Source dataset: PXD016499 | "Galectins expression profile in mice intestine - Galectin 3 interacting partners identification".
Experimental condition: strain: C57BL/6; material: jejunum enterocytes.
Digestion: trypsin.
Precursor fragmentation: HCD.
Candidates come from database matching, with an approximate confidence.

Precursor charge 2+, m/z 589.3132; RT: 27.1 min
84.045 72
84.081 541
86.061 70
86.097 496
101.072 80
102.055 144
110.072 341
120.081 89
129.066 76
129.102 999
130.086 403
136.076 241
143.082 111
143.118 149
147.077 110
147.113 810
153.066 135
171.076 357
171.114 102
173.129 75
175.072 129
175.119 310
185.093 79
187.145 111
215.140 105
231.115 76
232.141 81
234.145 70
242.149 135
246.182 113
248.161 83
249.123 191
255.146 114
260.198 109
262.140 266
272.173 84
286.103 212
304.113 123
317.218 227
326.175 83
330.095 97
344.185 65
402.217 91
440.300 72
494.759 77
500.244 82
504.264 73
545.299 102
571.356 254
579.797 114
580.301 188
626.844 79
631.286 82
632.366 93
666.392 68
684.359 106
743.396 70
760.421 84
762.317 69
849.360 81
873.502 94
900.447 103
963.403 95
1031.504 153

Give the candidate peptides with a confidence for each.
AVLRPEYSDK - 85%

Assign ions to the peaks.
84.045 (immonium E-18) | 84.081 (immonium K-17) | 86.097 (immonium L/I) | 102.055 (immonium E) | 129.102 (y1-18) | 130.086 (y1-17) | 136.076 (immonium Y) | 143.118 (a2) | 147.113 (y1) | 171.114 (b2) | 262.140 (y2) | 440.300 (b4) | 504.264 (y8^2+) | 580.301 (prec-18^2+) | 666.392 (b6) | 1031.504 (b9)
Probably mixed in: SSELQKELDK, 2+, precursor 588.81. Ions: 175.072 (b2) | 304.113 (b3) | 632.366 (y5) | 760.421 (y6) | 873.502 (y7)